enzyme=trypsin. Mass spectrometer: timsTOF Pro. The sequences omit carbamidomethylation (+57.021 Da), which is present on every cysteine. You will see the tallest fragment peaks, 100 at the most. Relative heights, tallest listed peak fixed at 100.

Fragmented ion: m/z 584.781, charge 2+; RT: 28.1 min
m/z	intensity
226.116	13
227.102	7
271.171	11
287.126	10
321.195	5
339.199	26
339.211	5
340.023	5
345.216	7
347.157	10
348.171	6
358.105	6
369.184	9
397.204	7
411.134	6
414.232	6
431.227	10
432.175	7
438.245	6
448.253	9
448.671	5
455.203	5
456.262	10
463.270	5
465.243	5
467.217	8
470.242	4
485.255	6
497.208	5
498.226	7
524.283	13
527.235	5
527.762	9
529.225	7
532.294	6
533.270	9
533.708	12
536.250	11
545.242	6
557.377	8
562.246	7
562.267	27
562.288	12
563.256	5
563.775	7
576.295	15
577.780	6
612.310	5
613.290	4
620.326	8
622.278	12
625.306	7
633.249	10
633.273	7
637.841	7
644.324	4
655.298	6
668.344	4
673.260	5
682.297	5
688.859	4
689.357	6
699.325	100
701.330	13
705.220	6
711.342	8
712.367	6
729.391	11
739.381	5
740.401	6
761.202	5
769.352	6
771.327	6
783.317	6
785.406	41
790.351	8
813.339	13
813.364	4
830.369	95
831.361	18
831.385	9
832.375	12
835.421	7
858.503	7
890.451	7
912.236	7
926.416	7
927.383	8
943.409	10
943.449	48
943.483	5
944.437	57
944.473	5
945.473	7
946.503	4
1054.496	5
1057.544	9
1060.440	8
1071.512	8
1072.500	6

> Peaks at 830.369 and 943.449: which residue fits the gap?
Taking the difference yields 113.080, in agreement with leucine or isoleucine (L/I), residue mass 113.084.

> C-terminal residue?
R (arginine).

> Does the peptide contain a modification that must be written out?
No, none to report.

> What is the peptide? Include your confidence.
PQIMHGCGIR [99%]

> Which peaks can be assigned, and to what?
699.325 y6, 830.369 y7, 943.449 y8, 562.267 y5, 339.199 b3, 226.116 b2, 813.339 y7-NH3, 536.250 y9(2+), 271.171 y2-NH3, 1071.512 y9, 345.216 y3, 432.175 b8-H2O(2+), 926.416 y8-NH3, 545.242 y5-NH3, 682.297 y6-NH3, 321.195 b3-H2O, 1054.496 y9-NH3, 470.242 b4

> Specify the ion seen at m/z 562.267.
m/z 562.267 represents y5, namely the last 5 residues (GCGIR), charge 1+.